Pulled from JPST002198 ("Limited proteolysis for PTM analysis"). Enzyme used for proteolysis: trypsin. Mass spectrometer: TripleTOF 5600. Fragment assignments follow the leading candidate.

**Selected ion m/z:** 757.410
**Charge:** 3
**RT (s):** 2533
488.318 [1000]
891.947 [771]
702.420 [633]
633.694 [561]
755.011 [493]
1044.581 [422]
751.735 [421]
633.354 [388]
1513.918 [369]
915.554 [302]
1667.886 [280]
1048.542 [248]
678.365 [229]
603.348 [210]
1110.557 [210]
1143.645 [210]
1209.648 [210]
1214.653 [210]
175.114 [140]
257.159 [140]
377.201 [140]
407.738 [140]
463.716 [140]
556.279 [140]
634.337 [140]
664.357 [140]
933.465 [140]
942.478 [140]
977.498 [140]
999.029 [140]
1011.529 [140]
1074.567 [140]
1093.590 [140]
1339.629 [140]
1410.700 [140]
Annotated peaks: {"y4": 488.32, "b17^2": 891.95, "y6": 702.42, "y9": 1044.58, "parent-17^3": 751.74, "b16": 1667.89, "b20^2": 1048.54, "b13^2": 678.37, "y5": 603.35, "b11-17": 1110.56, "y10": 1143.65, "b12-17": 1209.65, "y11": 1214.65, "y2-17": 257.16, "b18-18^2": 933.47, "b18^2": 942.48, "b19^2": 999.03}
Potential peptides: {"LGSDRRQATAAVENVVDTIVR": "99%"}
Mods: none | Share of listed intensity explained: 59% | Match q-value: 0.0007 | Source protein: DNA-binding protein HupB (hupB, P9WMK7) | Residues: 16-36 | Taxon: Mycobacterium tuberculosis | Residues whose order the peaks leave open: L1-A10, N14-V15